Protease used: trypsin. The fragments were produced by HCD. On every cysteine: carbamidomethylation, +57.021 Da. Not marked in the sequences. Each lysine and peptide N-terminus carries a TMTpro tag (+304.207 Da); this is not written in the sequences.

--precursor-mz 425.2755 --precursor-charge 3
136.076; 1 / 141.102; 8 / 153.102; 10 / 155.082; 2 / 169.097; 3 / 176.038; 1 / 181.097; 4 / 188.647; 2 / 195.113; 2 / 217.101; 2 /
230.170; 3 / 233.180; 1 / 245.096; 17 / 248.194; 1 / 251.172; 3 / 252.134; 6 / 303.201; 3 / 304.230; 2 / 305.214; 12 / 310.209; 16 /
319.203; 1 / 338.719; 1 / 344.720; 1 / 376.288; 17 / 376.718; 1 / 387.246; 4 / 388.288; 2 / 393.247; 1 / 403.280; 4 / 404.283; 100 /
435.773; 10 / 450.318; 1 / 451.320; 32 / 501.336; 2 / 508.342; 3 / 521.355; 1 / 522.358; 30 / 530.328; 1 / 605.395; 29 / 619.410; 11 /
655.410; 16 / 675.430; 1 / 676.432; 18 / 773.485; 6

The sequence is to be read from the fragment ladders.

A neutral mass of 1272.805 Da follows from the precursor at m/z 425.2755 with charge 3+.

y ladder, read from the C-terminal end, beginning with water plus a proton (19.018):
y1 451.320: +432.302 = K(+304.21)
y2 522.358: +71.038 = A
y3 619.410: +97.052 = P
y4 676.432: +57.022 = G
y5 773.485: +97.053 = P
What remains between the final y ion and the whole peptide (MH+)? 500.33 = possibly P + V, after taking off the terminal +304.21 (order not shown)

b fragments, read from the N-terminus, starting with one proton (1.007):
b1 404.283: +403.276 = V with the terminal +304.21
b2 501.336: +97.053 = P
b4 655.410: +154.074 = possibly G + P (order not shown)
Final b -> MH+ less water: 600.39 = a stretch of undetermined residues

Peptide: VPPGPAK | calculated mass: 1272.805 Da.

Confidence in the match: almost certain
Identified fragments: y1 (451.32); y2 (522.36); y3 (619.41); y3^2+ (310.21); y4 (676.43); y4^2+ (338.72); y5 (773.49); y5^2+ (387.25); y6^2+ (435.77); b1 (404.28); b2 (501.34); b4 (655.41); a1 (376.29); internal PA-CO (141.10); internal PG (155.08); internal PA (169.10); internal PP (195.11); internal PPG (252.13); tag ion (305.21)